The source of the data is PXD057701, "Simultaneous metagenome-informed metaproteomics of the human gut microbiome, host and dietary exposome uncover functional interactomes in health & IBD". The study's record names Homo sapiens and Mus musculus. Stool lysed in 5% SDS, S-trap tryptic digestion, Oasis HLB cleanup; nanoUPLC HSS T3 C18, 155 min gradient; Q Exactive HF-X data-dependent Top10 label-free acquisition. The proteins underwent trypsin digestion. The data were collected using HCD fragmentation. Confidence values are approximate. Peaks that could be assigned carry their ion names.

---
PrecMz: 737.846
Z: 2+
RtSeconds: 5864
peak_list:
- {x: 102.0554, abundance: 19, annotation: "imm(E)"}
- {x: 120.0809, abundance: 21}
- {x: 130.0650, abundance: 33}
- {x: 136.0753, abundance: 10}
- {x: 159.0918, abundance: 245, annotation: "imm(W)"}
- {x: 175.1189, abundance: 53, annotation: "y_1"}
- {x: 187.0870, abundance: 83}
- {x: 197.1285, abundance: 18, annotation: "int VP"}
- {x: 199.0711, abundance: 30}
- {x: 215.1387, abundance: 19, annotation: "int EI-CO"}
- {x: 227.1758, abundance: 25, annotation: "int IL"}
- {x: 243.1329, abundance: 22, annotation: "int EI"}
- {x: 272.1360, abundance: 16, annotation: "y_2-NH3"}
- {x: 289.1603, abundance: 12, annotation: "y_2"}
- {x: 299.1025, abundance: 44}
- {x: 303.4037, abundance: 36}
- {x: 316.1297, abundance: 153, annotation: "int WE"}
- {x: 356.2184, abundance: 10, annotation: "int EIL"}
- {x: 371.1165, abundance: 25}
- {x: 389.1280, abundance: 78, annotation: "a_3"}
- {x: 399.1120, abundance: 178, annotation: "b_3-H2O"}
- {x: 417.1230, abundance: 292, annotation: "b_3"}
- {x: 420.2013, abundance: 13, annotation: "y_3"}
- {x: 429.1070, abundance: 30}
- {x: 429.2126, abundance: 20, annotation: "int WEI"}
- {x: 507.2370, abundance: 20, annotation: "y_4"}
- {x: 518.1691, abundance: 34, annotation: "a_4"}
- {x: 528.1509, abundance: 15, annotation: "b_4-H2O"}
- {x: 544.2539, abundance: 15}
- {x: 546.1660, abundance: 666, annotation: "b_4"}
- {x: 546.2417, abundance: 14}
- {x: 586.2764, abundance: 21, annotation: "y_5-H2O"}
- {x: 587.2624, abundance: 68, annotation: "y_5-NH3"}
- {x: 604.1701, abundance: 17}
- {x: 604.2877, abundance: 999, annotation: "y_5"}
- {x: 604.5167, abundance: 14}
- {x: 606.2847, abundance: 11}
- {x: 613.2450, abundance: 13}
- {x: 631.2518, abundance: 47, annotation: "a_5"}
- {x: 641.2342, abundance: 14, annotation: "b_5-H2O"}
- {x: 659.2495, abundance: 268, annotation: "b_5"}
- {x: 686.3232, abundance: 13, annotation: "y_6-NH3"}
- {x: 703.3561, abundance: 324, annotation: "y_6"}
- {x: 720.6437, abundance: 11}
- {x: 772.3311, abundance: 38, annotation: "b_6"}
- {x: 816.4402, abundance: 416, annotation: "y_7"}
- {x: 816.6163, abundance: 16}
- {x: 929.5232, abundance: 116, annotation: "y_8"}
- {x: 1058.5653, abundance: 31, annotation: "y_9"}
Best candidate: C[Pyro-carbamidomethyl]SWEILVPSMNR
Certainty: more likely than not, 70%
Also possible: something else (less likely, 30%)
Precursor neutral mass: 1473.677 Da